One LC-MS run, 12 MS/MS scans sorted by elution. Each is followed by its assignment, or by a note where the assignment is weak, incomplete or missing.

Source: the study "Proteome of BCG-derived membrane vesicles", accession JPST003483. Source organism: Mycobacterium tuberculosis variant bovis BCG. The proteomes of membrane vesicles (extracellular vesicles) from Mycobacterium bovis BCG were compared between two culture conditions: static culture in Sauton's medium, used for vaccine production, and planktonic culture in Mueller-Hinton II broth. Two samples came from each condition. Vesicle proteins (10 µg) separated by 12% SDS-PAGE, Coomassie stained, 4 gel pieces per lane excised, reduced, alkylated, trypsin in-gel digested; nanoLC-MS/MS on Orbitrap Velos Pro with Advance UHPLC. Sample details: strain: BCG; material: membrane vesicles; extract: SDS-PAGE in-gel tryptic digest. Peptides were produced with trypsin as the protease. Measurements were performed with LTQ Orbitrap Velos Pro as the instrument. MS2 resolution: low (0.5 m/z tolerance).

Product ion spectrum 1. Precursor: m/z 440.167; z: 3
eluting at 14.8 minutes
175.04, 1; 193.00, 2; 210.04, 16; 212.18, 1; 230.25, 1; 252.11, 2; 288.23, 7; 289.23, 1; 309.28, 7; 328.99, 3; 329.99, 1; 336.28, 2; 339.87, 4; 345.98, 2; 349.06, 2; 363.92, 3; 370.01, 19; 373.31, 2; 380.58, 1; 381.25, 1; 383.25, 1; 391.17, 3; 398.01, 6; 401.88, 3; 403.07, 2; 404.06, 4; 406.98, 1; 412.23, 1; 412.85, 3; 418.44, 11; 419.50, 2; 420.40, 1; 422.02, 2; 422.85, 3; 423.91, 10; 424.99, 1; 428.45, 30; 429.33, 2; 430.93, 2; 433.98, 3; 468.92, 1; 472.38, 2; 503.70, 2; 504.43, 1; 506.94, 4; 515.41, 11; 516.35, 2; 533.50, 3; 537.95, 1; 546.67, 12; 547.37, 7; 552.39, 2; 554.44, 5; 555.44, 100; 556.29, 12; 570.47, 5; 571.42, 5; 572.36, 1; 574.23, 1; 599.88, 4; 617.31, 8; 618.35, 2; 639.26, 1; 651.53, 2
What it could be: no reliable match

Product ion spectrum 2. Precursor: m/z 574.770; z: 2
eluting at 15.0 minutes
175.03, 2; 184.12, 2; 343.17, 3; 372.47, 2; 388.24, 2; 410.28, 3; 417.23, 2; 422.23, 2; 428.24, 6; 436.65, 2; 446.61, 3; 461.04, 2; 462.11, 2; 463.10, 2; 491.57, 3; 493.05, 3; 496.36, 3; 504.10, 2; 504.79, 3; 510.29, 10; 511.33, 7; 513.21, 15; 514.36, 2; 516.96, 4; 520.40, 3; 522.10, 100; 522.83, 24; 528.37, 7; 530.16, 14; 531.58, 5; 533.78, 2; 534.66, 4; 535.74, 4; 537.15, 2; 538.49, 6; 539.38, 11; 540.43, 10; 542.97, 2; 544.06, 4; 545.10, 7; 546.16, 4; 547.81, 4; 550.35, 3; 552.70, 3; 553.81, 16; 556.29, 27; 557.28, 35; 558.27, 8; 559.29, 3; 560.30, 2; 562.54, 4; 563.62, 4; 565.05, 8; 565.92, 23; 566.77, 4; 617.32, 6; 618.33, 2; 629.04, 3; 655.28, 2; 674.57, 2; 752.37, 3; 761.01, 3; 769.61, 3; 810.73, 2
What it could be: not identified

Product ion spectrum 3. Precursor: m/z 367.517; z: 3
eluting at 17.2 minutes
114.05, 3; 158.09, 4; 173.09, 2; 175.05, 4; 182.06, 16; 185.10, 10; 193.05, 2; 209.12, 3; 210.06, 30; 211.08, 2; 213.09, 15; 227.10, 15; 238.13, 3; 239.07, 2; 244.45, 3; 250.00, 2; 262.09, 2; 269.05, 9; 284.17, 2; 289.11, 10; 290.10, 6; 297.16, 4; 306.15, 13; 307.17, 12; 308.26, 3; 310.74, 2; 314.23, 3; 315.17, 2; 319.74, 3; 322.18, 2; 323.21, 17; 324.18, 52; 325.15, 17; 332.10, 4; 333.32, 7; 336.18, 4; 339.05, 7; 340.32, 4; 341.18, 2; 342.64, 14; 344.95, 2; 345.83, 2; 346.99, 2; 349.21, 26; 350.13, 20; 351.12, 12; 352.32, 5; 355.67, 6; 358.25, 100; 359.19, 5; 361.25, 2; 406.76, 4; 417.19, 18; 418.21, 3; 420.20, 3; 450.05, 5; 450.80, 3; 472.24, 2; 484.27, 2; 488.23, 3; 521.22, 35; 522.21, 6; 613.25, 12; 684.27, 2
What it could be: unknown

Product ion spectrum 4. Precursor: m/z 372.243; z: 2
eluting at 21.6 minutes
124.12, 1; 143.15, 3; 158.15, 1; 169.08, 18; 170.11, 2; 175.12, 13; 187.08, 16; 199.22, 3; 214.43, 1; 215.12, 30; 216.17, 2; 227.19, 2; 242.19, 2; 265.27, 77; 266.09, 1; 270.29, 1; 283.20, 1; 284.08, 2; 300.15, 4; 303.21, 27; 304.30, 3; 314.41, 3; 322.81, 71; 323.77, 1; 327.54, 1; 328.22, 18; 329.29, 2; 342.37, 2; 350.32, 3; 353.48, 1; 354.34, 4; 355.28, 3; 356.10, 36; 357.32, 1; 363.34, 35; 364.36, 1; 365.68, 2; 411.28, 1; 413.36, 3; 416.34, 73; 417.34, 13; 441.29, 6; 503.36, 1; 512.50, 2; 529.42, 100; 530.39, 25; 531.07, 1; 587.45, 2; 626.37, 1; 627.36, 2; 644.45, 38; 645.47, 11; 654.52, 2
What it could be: unknown

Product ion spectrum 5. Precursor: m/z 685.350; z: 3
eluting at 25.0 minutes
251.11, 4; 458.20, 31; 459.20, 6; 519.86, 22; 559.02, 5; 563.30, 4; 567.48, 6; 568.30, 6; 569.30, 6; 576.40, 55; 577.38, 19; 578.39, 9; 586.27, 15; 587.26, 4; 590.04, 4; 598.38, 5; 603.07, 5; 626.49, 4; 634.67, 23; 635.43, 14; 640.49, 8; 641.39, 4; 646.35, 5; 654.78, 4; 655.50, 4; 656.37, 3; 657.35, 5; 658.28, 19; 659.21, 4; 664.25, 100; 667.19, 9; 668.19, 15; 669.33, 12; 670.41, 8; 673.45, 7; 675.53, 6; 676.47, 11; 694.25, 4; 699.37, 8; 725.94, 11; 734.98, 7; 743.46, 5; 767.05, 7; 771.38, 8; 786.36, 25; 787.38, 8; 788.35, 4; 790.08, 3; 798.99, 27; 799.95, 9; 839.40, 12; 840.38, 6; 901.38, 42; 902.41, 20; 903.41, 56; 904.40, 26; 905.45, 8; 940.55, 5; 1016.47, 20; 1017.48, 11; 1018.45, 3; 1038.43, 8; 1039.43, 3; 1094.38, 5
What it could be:
1) RAM[Oxidation]QATIDLHDSLQPGER - probable, 90%
Modifications: oxidation on M3
Molecular formula: C84H140N28O30S
Intensity explained: 56%
Protein: Sec translocon accessory complex subunit YajC (yajC, P9WL75)
Protein positions: 27-44
Protein's organism: Mycobacterium tuberculosis
Assignments: 458.20 y4 | 459.20 y4 isotope | 519.86 y9 2+ | 576.40 y10 2+ | 586.27 y5 | 587.26 y5 isotope | 634.67 b11 2+ | 657.35 b6-H2O | 658.28 b6-NH3 | 659.21 b6-NH3 isotope | 699.37 y6 | 725.94 b13-H2O 2+ | 734.98 b13 2+ | 771.38 b7-NH3 | 786.36 y7 | 787.38 y7 isotope | 798.99 b14 2+ | 901.38 y8 | 902.41 y8 isotope | 903.41 b8 | 904.40 b8 isotope | 1016.47 b9 | 1017.48 b9 isotope | 1038.43 y9 | 1039.43 y9 isotope

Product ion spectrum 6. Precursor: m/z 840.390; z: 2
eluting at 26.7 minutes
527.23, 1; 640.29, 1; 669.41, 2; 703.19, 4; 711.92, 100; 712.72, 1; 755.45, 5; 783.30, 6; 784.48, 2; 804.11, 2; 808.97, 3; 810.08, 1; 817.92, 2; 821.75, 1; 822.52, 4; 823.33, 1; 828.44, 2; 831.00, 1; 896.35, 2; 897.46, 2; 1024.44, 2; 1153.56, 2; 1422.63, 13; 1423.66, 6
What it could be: none found

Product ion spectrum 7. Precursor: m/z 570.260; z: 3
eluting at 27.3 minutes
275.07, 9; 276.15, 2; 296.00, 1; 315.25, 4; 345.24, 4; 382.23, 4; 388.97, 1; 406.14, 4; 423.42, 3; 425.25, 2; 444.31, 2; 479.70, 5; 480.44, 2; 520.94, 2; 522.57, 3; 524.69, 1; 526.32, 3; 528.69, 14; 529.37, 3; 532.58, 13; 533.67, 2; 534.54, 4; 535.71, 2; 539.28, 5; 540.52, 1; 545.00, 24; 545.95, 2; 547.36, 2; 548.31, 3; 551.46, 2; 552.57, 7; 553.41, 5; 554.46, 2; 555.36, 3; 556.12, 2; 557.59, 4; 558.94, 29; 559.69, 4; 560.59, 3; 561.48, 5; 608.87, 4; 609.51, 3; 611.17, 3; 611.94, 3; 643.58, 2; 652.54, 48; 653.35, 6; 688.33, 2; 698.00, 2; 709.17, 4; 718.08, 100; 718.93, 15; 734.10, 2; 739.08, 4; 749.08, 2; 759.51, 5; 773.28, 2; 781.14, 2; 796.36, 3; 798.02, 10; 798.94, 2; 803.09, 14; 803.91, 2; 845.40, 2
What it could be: no confident match

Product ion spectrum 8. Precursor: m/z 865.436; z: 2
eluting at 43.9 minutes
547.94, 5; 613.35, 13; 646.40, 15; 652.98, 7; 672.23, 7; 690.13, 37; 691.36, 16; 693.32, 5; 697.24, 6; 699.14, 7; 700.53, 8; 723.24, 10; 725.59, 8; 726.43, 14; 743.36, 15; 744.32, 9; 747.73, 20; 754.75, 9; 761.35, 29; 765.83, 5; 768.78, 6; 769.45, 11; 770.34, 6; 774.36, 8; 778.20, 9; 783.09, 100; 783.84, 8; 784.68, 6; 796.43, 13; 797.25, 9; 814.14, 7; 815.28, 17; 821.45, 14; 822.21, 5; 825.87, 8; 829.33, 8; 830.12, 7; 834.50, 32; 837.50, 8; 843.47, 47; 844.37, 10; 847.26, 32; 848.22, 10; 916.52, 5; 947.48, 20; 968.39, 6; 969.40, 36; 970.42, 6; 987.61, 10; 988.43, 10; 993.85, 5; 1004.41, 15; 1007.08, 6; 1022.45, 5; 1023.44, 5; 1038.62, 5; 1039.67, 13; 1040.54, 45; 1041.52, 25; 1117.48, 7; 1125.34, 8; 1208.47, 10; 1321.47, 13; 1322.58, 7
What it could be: unknown

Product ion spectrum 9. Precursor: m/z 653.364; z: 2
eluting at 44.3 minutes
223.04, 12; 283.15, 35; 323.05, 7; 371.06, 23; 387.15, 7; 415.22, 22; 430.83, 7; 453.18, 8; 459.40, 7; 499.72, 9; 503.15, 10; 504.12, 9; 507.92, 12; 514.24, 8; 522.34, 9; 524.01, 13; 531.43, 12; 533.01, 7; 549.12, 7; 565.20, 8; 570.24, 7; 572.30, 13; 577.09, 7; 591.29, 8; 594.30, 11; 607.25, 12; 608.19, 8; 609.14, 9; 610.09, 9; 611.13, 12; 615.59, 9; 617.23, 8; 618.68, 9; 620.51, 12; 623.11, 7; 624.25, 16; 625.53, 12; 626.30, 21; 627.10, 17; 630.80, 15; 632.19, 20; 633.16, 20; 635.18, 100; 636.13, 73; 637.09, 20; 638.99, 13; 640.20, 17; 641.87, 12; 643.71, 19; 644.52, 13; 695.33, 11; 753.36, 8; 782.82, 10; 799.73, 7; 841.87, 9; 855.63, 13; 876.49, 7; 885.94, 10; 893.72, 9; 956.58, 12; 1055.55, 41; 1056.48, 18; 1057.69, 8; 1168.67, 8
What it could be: unknown

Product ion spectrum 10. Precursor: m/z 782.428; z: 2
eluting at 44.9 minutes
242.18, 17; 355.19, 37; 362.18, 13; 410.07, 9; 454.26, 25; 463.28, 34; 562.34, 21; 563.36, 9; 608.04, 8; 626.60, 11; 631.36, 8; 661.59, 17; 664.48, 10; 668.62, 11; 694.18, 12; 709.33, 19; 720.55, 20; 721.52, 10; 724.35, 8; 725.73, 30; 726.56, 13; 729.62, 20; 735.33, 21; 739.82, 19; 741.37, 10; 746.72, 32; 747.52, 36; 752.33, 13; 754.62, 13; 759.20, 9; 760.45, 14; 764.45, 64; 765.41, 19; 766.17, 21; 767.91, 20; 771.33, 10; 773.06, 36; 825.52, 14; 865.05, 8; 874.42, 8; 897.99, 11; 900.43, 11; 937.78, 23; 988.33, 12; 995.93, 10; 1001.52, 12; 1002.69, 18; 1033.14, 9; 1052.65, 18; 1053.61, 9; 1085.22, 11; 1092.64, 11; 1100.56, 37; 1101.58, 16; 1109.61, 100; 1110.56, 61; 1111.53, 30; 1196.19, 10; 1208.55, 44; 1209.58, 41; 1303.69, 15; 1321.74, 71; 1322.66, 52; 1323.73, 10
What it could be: unidentified

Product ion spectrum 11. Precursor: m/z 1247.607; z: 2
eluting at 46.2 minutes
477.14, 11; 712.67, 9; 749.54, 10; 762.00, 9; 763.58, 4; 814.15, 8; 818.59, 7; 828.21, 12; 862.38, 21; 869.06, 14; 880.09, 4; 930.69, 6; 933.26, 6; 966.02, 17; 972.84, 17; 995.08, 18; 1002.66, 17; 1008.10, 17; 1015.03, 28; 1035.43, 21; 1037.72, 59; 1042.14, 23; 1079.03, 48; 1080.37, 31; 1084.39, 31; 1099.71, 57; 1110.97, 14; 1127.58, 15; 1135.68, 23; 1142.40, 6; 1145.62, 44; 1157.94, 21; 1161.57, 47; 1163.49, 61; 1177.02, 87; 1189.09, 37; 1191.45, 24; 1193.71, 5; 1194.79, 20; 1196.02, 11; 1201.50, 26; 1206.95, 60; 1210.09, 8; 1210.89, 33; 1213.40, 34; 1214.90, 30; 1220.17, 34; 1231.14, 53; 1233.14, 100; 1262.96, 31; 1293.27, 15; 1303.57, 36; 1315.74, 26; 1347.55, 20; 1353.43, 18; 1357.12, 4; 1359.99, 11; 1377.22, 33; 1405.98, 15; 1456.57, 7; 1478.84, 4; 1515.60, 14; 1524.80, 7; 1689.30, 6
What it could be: unknown

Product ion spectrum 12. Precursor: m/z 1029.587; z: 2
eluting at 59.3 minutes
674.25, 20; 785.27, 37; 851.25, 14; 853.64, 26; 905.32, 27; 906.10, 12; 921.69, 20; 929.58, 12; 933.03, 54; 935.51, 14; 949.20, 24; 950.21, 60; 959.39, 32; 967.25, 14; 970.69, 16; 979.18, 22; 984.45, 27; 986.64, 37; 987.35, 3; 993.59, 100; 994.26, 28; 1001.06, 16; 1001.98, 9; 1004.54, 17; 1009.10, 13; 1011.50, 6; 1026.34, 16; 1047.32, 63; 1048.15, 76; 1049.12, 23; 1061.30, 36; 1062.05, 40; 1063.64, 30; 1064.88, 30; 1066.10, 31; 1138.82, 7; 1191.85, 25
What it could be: no peptide assigned